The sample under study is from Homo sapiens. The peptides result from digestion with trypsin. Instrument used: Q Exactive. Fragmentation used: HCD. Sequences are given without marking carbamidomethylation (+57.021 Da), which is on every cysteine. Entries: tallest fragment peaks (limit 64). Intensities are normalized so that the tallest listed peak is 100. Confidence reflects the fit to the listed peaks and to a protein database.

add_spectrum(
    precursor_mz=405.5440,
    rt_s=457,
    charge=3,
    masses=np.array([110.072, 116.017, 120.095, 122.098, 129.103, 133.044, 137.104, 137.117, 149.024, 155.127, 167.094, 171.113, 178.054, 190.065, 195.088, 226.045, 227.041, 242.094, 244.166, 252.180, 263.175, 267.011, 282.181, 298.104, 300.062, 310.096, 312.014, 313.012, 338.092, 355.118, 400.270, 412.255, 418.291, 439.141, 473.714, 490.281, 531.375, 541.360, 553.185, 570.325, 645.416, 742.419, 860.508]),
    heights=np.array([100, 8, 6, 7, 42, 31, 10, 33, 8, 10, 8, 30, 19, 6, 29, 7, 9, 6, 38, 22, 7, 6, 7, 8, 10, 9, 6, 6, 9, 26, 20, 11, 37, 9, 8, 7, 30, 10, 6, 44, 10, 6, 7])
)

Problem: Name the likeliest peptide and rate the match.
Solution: CGHTNNLR[+10.0083]PK[+8.0142]
Confidence: firm
Other candidates: -

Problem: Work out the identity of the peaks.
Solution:
* 110.072 = H immonium
* 133.044 = a1
* 137.117 = y1-18
* 155.127 = y1
* 167.094 = int GH-28
* 190.065 = a2
* 195.088 = int GH
* 252.180 = y2
* 355.118 = b3
* 418.291 = y3
* 473.714 = b8-17^2
* 490.281 = y8-18^2
* 531.375 = y4
* 553.185 = b5-17
* 645.416 = y5
* 860.508 = y7

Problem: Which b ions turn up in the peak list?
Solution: b3.

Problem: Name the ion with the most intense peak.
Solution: The ion observed at m/z 110.072 is H immonium. It represents the immonium ion of histidine.

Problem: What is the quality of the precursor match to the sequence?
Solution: Compared with the calculated m/z (405.5441), the error amounts to -0.3 ppm.

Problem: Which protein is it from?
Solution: Ubiquitin-ribosomal protein eL40 fusion protein (UBA52, P62987), residues 115 to 124.